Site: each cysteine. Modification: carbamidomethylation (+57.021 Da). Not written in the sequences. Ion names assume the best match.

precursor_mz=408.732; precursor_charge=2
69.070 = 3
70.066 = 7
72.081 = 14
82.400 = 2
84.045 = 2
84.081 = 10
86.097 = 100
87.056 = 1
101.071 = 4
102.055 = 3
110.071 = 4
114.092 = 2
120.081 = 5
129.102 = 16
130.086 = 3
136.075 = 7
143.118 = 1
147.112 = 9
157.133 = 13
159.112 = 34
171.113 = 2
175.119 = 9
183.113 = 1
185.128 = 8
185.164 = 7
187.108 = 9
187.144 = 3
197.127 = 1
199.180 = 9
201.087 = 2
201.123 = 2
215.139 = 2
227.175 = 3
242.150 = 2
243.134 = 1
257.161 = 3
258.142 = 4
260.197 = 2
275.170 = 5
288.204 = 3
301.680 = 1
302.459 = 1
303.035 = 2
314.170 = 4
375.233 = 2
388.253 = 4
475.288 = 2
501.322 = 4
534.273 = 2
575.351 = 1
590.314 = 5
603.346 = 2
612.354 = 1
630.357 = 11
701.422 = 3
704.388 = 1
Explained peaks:
- y1 +R, 175.119
- y2 +L, 288.204
- y4 +NV, 501.322
- y5 +E, 630.357
- b2 +SV, 187.108
- y5-H2O, 612.354
- a2, 159.112
- Imm-V, 72.081
- Imm-E-H2O, 84.045
- Imm-L/I, 86.097
- Imm-N, 87.056
- Imm-E, 102.055
Top candidate: SVENVLR
Probability correct: 90%
Modifications: none | Elemental formula: C34H61N11O12 | Calculated mass: 815.4501 Da | Explained intensity: 53% | Bond coverage: 4 of 6 | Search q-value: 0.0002 | Source protein: peptidylprolyl isomerase (100679156, A0A7M7H695) | Species: Nasonia vitripennis | Measured neutral mass: 815.449 Da

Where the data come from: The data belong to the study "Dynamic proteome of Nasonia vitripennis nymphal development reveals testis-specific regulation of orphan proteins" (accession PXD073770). The sample was obtained from Nasonia vitripennis. Protein digestion was performed with trypsin. Instrument: Q Exactive HF.